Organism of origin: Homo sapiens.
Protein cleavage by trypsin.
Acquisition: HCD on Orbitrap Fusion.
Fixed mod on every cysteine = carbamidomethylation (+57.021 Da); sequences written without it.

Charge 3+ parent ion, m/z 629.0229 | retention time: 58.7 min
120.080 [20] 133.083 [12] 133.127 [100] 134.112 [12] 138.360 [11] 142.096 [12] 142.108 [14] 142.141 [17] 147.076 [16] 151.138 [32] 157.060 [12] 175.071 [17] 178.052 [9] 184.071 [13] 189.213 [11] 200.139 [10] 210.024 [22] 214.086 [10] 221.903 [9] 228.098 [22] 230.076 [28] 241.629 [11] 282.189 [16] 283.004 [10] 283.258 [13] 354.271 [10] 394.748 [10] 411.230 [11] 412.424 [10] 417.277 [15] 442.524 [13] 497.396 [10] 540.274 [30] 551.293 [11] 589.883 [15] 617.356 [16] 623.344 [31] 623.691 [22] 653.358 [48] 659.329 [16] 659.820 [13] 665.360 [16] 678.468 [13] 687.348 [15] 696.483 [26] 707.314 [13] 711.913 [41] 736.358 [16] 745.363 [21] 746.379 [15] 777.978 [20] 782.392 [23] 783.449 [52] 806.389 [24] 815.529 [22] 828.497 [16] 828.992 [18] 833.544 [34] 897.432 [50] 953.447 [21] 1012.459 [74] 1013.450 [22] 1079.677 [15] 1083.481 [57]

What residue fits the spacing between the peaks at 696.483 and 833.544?
That is a gap of 137.061, so it matches histidine (H) (residue mass 137.059).

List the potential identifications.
{"NDTK[Label:2H(4)]EDVFVHQTAIK[Label:2H(4)]K[Label:2H(4)]": "99%"}

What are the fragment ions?
120.080 F immonium, 133.127 y1-H2O, 134.112 y1-NH3, 151.138 y1, 230.076 b2, 283.258 y2, 417.277 y7^2+, 589.883 y10^2+, 623.344 parent-NH3^3+, 659.329 b11^2+, 678.468 y6-H2O, 696.483 y6, 707.314 b6, 711.913 y12^2+, 736.358 b13-H2O^2+, 745.363 b13^2+, 777.978 y13^2+, 806.389 b7, 815.529 y7-H2O, 828.497 y14^2+, 828.992 y14^2+ 13C, 833.544 y7, 953.447 b8, 1079.677 y9

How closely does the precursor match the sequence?
The calculated m/z equals 629.0238; accordingly, the error equals -1.4 ppm.